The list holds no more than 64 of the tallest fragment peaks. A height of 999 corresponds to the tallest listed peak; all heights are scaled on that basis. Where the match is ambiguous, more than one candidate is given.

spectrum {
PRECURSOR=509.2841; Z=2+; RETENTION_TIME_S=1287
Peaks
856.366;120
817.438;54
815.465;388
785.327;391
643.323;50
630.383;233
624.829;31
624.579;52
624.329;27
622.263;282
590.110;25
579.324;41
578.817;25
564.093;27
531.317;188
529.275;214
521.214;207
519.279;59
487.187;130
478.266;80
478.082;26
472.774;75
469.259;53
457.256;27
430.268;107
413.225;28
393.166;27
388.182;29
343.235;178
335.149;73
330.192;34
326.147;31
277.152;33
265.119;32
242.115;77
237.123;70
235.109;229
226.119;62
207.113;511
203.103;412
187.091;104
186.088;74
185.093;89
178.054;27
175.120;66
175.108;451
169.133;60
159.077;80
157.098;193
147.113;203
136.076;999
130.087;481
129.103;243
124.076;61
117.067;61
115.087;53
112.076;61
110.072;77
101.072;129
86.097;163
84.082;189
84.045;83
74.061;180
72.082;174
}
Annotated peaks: 72.082 V immonium, 74.061 a1, 84.045 Q-NH3 immonium, 84.082 K-NH3 immonium, 101.072 Q immonium, 129.103 y1-H2O, 130.087 y1-NH3, 147.113 y1, 175.108 a2, 185.093 b2-H2O, 203.103 b2, 242.115 b3-H2O, 343.235 y3, 388.182 b4, 430.268 y4, 531.317 y5, 630.383 y6, 815.465 y8
Best hit: TTGQVTSPVK
ID confidence: secure
PTMs: none | Elemental formula: C43H76N12O16 | Theoretical neutral mass: 1016.5502 Da | Precursor mass error: +3.4 ppm | Explained intensity: 42% | Bond coverage: 6 of 9 | Residues the ladder does not order: G3-Q4, P8-V9
Further peaks fit a co-eluting peptide: YAYTGEC(cam)R (2+), giving 175.120 y1, 235.109 b2, 335.149 y2, 521.214 y4, 622.263 y5, 785.327 y6, 856.366 y7

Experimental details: The sample originates from Homo sapiens. The sample: treatment: SP1 motif DNA; method: label-free; reduction/alkylation: DTT and iodoacetamide. Frag. method: HCD.